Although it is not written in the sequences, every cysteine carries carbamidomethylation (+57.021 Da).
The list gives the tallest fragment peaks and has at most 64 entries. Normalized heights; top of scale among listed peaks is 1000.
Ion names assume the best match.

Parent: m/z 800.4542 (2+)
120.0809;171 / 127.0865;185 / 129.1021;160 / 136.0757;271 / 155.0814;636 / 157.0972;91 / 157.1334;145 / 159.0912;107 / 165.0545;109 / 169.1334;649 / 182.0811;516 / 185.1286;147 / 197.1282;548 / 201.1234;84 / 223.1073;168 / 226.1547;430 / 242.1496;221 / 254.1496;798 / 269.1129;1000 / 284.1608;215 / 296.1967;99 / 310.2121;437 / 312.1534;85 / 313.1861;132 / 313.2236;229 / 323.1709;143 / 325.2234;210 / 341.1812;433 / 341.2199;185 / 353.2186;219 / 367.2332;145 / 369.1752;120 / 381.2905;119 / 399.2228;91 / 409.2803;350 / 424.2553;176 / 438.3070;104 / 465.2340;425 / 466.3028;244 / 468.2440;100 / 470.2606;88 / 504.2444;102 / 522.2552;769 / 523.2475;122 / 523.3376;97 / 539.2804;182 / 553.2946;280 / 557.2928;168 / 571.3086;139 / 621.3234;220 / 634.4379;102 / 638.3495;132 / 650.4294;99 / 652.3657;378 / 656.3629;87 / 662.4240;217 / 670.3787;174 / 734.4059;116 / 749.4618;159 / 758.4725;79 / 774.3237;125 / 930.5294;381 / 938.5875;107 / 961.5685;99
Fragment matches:
182.0811 → y(1) +Y
269.1129 → y(2) +S
465.2340 → y(4) +PV
522.2552 → y(5) +G
621.3234 → y(6) +V
734.4059 → y(7) +L
930.5294 → y(9) +PV
185.1286 → b(2) +AL
242.1496 → b(3) +G
341.2199 → b(4) +V
470.2606 → b(5) +E
571.3086 → b(6) +T
670.3787 → b(7) +V
504.2444 → y(5)-H2O
553.2946 → b(6)-H2O
652.3657 → b(7)-H2O
961.5685 → b(10)-H2O
157.1334 → a(2)
313.2236 → a(4)
254.1496 → internal VGP
284.1608 → internal PVS
296.1967 → internal VPV
310.2121 → internal PVL
341.1812 → internal GPVS
353.2186 → internal VGPV
367.2332 → internal LVGP
399.2228 → internal LGVE
409.2803 → internal VPVL
466.3028 → internal PVLVG
136.0757 → imm. Y
Peptide matches:
1. ALGVETVPVLVGPVSY (confidence 0.99)
PTMs: none | Calculated monoisotopic mass: 1598.8920 Da | Error: +1.2 ppm | Bond coverage: 12 of 15 | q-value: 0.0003 | Neutral mass: 1598.894 Da | Cleavage: one end was not made by the enzyme | Order not fixed by the main ion series: A1-L2, P8-V9, P13-V14

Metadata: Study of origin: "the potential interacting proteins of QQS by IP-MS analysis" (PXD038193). The sample material stems from Arabidopsis thaliana. Conditions of this sample: material: anthers; time: flower stage 12-15; genotype: wild type; extract: anti-FLAG immunoprecipitation. Digestion was done with trypsin. MS/MS on LTQ, fragmentation by HCD.